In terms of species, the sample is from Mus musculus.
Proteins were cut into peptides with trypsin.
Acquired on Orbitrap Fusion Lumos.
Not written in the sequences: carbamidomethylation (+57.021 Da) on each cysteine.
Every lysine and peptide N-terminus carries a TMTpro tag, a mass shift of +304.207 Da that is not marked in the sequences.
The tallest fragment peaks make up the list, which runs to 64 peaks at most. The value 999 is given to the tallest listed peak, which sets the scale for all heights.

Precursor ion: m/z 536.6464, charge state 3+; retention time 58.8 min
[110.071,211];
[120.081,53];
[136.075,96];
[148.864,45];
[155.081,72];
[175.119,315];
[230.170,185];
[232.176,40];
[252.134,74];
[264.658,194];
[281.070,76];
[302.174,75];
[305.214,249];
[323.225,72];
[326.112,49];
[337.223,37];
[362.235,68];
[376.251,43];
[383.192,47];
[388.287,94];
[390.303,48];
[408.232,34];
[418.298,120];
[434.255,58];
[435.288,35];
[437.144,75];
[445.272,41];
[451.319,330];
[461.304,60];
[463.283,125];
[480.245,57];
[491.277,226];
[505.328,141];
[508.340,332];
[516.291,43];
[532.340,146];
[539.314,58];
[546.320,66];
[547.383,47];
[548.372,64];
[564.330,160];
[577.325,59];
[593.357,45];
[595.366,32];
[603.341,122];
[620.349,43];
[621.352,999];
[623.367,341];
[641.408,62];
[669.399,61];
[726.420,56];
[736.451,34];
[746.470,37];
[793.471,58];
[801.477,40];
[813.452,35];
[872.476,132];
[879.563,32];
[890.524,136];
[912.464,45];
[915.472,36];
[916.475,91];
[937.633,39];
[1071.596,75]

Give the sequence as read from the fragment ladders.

The neutral mass of the precursor (m/z 536.6464, 3+) is 1606.917 Da.

y series, C-terminal residue first, counted from water plus a proton (19.018):
y1 451.319: +432.301 = K(+304.21)
y2 508.340: +57.021 = G
y3 623.367: +115.027 = D
y4 736.451: +113.084 = L/I
y5 793.471: +57.020 = G
y6 890.524: +97.053 = P
From the final y ion to the full peptide (MH+): 717.40 = an unassigned stretch

Stepping through the b ions from the N-terminus, beginning from a proton (1.007):
b1 362.235: +361.228 = G with the terminal +304.21
b2 463.283: +101.048 = T
b3 564.330: +101.047 = T
b4 621.352: +57.022 = G
b? 872.476: +251.124 = an unassigned stretch

Given the precursor mass, the b ion at 621.352 and the y ion at 890.524 break bonds that are 97.06 apart: P

matched_peptide = GTTGPPGIDGK; calculated_mass = 1606.918 Da. The mass differences alone cannot distinguish L from I.

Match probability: 99%
Fragment ions:
m/z 451.32: y1+
m/z 508.34: y2+
m/z 623.37: y3+
m/z 736.45: y4+
m/z 793.47: y5+
m/z 890.52: y6+
m/z 362.24: b1+
m/z 463.28: b2+
m/z 564.33: b3+
m/z 621.35: b4+
m/z 872.48: b7+
m/z 445.27: b2-H2O+
m/z 546.32: b3-H2O+
m/z 603.34: b4-H2O+
m/z 435.29: a2+
m/z 593.36: a4+
m/z 155.08: int. GP
m/z 252.13: int. GPP
m/z 383.19: int. PGID
m/z 480.25: int. PPGID
m/z 305.21: whole tag